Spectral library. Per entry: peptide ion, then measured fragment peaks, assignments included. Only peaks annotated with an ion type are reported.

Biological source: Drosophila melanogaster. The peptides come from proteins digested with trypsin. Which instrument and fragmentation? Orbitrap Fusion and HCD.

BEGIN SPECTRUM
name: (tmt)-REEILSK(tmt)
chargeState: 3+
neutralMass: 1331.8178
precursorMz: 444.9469
193.6398;9% b1++
230.1707;38% tag ion
258.1611;12% b2++
322.6825;69% b3++
376.2766;37% y1+
379.2236;8% b4++
435.7670;9% b5++
463.3089;100% y2+
479.2831;5% b6++
498.2888;23% b2-NH3+
576.3936;44% y3+
627.3321;58% b3-NH3+
644.3587;18% b3+
689.4779;11% y4+
740.4167;22% b4-NH3+
757.4429;10% b4+
END SPECTRUM
Posterior probability: 99%

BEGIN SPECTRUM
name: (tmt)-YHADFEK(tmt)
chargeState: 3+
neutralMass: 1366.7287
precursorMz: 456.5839
120.0813;31% immonium F
230.1710;89% tag ion
244.1585;6% y2-H2O++
265.6508;84% b2++
301.1696;11% b3++
358.6836;69% b4++
365.2402;24% a1+
376.2772;100% y1+
393.2352;72% b1+
487.3107;26% y2-H2O+
502.3009;15% a2+
505.3214;42% y2+
652.3912;23% y3+
716.3611;14% b4+
767.4187;12% y4+
END SPECTRUM
Posterior probability: 99%

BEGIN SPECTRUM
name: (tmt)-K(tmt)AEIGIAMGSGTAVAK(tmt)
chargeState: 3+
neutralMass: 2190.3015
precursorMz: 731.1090
230.1706;31% tag ion
376.2763;37% y1+
394.2581;41% b3++
447.3136;73% y2+
450.8001;16% b4++
479.3111;100% b5++
535.8536;75% b6++
546.3824;42% y3+
571.3722;97% b7++
587.4295;9% b1+
617.4199;33% y4+
636.8927;18% b8++
665.4037;19% b9++
708.9200;9% b10++
718.4680;12% y5+
728.4247;5% b11-H2O++
737.4306;8% b11++
775.4899;22% y6+
778.9495;9% b12-H2O++
787.5099;15% b3+
787.9548;7% b12++
862.5222;14% y7+
900.5947;9% b4+
919.5439;33% y8+
957.6161;25% b5+
1042.7059;7% a6+
1050.5847;14% y9+
1070.7004;13% b6+
1121.6219;11% y10+
1141.7380;12% b7+
END SPECTRUM
Posterior probability: 99%